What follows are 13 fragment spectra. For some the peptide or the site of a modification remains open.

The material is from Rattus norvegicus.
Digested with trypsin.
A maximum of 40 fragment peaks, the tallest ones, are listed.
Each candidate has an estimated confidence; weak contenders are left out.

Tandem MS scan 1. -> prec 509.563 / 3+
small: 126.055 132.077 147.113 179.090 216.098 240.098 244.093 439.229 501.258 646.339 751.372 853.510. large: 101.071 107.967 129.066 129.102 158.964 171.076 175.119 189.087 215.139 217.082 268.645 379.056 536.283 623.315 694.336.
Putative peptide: TDTSQQDQSPTYR
Confidence: 0.99
Formula: C61H95N19O27; Monoisotopic mass: 1525.6645 Da; Bonds covered: 6 of 12; Order not shown by the fragments: T1-D2, T3-D7, T11-Y12
Fragment matches: imm Q = 101.071, y_1 = 175.119, a_2 = 189.087, b_2 = 217.082, y_4^2 = 268.645, y_3 = 439.229, y_4 = 536.283, y_5 = 623.315, y_6 = 751.372

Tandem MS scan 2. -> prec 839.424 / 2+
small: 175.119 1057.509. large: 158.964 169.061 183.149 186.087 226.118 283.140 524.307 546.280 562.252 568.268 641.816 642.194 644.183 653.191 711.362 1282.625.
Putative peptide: GQPLPQQQQQQNQR
Confidence: 0.90
Formula: C68H112N26O24; Monoisotopic mass: 1676.8343 Da; Bonds covered: 5 of 13; Order not shown by the fragments: G1-Q2, P5-Q6, Q7-Q13
Fragment matches: b_2-NH3 = 169.061, y_1 = 175.119, b_2 = 186.087, b_3 = 283.140, y_10^2 = 641.816, y_8 = 1057.509, y_10 = 1282.625

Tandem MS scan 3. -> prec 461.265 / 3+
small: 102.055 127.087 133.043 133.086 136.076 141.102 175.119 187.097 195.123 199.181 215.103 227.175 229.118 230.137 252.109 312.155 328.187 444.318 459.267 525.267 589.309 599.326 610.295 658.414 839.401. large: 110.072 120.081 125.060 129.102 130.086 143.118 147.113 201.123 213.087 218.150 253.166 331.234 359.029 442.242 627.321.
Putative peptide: (+57.02)-LRDQGPDVLLAK
Confidence: 0.50
Competing matches: LRD(+57.02)QGPDVLLAK, probability 0.20
Localization is not certain.
Fragment matches (first sequence): y_1-H2O = 129.102, y_1-NH3 = 130.086, a_1 = 143.118, y_1 = 147.113, y_2-NH3 = 201.123, y_2 = 218.150, int(PDV) = 312.155, int(DVL) = 328.187, y_3 = 331.234, b_3 = 442.242, y_4 = 444.318, a_5 = 599.326, b_5-NH3 = 610.295, b_5 = 627.321, y_6 = 658.414, b_7 = 839.401

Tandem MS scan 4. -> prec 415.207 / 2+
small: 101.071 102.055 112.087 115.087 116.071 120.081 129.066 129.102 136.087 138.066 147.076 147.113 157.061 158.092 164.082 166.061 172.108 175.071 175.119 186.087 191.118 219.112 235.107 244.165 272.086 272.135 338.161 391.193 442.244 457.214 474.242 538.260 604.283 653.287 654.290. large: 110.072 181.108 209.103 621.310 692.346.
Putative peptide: HAFGQGGR
Confidence: 0.98
Formula: C35H52N14O10; Monoisotopic mass: 828.3991 Da; Bonds covered: 4 of 7; Order not shown by the fragments: G4-G7
Fragment matches: imm Q = 101.071, imm H = 110.072, imm R-NH3 = 112.087, imm F = 120.081, y_1-NH3 = 158.092, y_1 = 175.119, a_2 = 181.108, int(GQ) = 186.087, int(AF-CO) = 191.118, b_2 = 209.103, int(AF) = 219.112, y_3-NH3 = 272.135, b_3-H2O = 338.161, y_5-NH3 = 457.214, y_5 = 474.242, y_6-NH3 = 604.283, y_6 = 621.310, y_7 = 692.346

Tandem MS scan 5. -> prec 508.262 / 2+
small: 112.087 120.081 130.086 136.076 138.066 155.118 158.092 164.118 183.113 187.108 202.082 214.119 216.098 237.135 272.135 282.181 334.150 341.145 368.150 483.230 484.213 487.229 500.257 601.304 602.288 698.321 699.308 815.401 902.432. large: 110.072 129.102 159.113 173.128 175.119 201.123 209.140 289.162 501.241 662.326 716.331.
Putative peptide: LSVNTPN(+0.98)NR
Confidence: 0.95
Formula: C41H70N14O16; Monoisotopic mass: 1014.5094 Da; Bonds covered: 7 of 8; Order not shown by the fragments: P6-N7
Fragment matches: imm R-NH3 = 112.087, y_1-NH3 = 158.092, int(SV-CO) = 159.113, a_2 = 173.128, y_1 = 175.119, b_2-H2O = 183.113, int(SV) = 187.108, b_2 = 201.123, int(VN) = 214.119, int(NT) = 216.098, y_2-NH3 = 272.135, b_3-H2O = 282.181, y_2 = 289.162, y_4-H2O = 483.230, y_4-NH3 = 484.213, y_4 = 501.241, y_5 = 602.288, y_6-H2O = 698.321, y_6-NH3 = 699.308, y_6 = 716.331, y_7 = 815.401, y_8 = 902.432

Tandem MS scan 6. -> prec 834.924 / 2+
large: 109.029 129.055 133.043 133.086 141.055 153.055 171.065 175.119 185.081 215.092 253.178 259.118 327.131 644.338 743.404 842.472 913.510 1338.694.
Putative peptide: GIC(+57.02)PNDVAVVPISGN(+0.98)R
Confidence: 0.85
Formula: C70H117N21O24S; Monoisotopic mass: 1667.8301 Da; Bonds covered: 6 of 15; Order not shown by the fragments: G1-C3, P4-V7, P11-N15
Fragment matches: imm C(cam) = 133.043, y_1 = 175.119, int(PND) = 327.131, y_6 = 644.338, y_7 = 743.404, y_8 = 842.472, y_9 = 913.510, y_13 = 1338.694

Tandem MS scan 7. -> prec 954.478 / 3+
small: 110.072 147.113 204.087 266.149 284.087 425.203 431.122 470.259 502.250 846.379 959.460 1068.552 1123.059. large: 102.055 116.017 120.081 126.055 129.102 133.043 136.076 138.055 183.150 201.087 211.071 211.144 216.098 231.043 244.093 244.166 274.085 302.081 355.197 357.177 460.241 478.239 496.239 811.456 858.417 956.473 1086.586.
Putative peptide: (+57.02)-GELLSSLDSFLDC(+57.02)SLVLPPTEAPSEK
Confidence: 0.35
Fragment matches: imm E = 102.055, imm F = 120.081, y_1-H2O = 129.102, imm C(cam) = 133.043, y_1 = 147.113, a_2 = 216.098, b_2 = 244.093, b_3 = 357.177, int(PPTE) = 425.203, y_4 = 460.241, b_4 = 470.259, y_9^2 = 478.239, int(PPTEA) = 496.239, y_8 = 858.417, b_9 = 959.460, y_10 = 1068.552

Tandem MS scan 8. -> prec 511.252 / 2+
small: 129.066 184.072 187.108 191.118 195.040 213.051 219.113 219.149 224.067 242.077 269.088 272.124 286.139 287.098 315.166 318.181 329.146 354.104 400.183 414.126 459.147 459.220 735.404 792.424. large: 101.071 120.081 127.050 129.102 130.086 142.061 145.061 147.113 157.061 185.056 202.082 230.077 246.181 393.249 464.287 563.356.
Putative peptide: (+57.02)-DGGGDVAFVK
Confidence: 0.65
Competing matches: D(+57.02)GGGDVAFVK, probability 0.05
Localization is not certain.
Fragment matches (first sequence): imm F = 120.081, y_1-H2O = 129.102, y_1-NH3 = 130.086, a_1 = 145.061, y_1 = 147.113, int(AF-CO) = 191.118, a_2 = 202.082, int(AF) = 219.113, b_2 = 230.077, y_2 = 246.181, b_3-H2O = 269.088, int(GDV) = 272.124, int(DVA) = 286.139, b_3 = 287.098, int(VAF) = 318.181, int(GGDV) = 329.146, y_3 = 393.249, b_5 = 459.147, y_4 = 464.287, y_5 = 563.356, y_7 = 735.404, y_8 = 792.424

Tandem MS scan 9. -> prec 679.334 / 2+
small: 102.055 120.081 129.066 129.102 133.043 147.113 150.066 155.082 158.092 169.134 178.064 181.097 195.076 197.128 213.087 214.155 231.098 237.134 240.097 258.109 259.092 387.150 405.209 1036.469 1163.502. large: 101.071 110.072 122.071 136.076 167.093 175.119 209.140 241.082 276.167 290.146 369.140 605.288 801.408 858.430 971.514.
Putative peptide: EEQLGPVAEETR
Confidence: 0.99
Formula: C56H92N16O23; Monoisotopic mass: 1356.6521 Da; Bonds covered: 8 of 11; Order not shown by the fragments: P6-V7, A8-E9
Fragment matches: imm Q = 101.071, a_1 = 102.055, int(GP) = 155.082, y_1-NH3 = 158.092, int(PV-CO) = 169.134, y_1 = 175.119, int(PV) = 197.128, a_2 = 231.098, int(EQ-H2O) = 240.097, b_2-H2O = 241.082, int(EQ) = 258.109, b_2 = 259.092, y_2 = 276.167, b_3-H2O = 369.140, b_3 = 387.150, y_3 = 405.209, y_5 = 605.288, y_7 = 801.408, y_8 = 858.430, y_9 = 971.514

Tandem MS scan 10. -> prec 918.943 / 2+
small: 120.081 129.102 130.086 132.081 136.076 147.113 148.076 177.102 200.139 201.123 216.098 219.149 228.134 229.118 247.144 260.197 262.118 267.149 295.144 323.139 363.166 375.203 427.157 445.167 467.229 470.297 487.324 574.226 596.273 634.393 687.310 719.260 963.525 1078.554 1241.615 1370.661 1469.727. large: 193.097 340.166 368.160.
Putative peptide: (+57.02)-YFVEYDGGNTFNILK
Confidence: 0.70
Fragment matches: imm F = 120.081, y_1-H2O = 129.102, y_1-NH3 = 130.086, imm Y = 136.076, y_1 = 147.113, a_1 = 193.097, int(NI-CO) = 200.139, int(VE-CO) = 201.123, int(NT) = 216.098, int(FV-CO) = 219.149, int(NI) = 228.134, int(VE) = 229.118, int(FV) = 247.144, y_2 = 260.197, int(FN) = 262.118, a_2 = 340.166, int(NTF) = 363.166, b_2 = 368.160, int(FNI) = 375.203, b_3 = 467.229, y_4-NH3 = 470.297, y_4 = 487.324, b_4 = 596.273, y_5 = 634.393, y_9 = 963.525, y_10 = 1078.554, y_11 = 1241.615, y_12 = 1370.661, y_13 = 1469.727

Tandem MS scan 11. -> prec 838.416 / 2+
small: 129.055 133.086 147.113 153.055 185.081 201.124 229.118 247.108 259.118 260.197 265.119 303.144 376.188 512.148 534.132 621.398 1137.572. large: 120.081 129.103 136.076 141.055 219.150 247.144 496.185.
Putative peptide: FVEYDGENTFTILK
Confidence: 0.90
Formula: C78H114N16O25; Monoisotopic mass: 1674.8141 Da; Bonds covered: 6 of 13; Order not shown by the fragments: F1-V2, D5-T9, F10-I12
Fragment matches: imm F = 120.081, y_1-H2O = 129.103, imm Y = 136.076, y_1 = 147.113, int(VE-CO) = 201.124, a_2 = 219.150, int(VE) = 229.118, b_2 = 247.144, y_2 = 260.197, b_3 = 376.188, y_5 = 621.398, y_10 = 1137.572

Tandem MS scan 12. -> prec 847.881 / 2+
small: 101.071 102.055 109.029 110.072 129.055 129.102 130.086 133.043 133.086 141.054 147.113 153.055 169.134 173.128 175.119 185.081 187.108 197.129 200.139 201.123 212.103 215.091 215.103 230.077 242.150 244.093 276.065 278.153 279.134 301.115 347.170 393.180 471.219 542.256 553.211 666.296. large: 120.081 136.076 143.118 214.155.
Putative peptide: (+57.02)-IANDAIQDMLC(+57.02)DMK
Confidence: 0.70
Fragment matches: imm Q = 101.071, y_1-H2O = 129.102, y_1-NH3 = 130.086, imm C(cam) = 133.043, a_1 = 143.118, y_1 = 147.113, a_2 = 214.155, int(ND) = 230.077, b_2 = 242.150, int(QD) = 244.093, int(C(+57.02)D) = 276.065, y_2 = 278.153, int(AND) = 301.115, y_3 = 393.180, b_4 = 471.219, b_5 = 542.256, y_4 = 553.211, y_5 = 666.296

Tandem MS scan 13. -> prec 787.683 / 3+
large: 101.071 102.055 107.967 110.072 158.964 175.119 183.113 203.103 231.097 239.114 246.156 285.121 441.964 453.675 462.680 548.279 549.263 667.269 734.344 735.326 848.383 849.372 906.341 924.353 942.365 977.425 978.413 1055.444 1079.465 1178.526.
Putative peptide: C(+57.02)PHTEDTTIQVTEN(+0.98)GESSQAR
Confidence: 0.70
Competing matches: C(+57.02)PHTEDTTIQVTENGESSQ(+0.98)AR, probability 0.20
Localization is not certain.
Fragment matches (first sequence): imm Q = 101.071, imm E = 102.055, imm H = 110.072, y_1 = 175.119, int(TT) = 203.103, int(TE) = 231.097, int(HT) = 239.114, y_2 = 246.156, b_8-H2O^2 = 462.680, y_5 = 548.279, y_7 = 734.344, y_8 = 849.372, b_8-H2O = 924.353, b_8 = 942.365, y_9 = 978.413, b_9 = 1055.444, y_10 = 1079.465, y_11 = 1178.526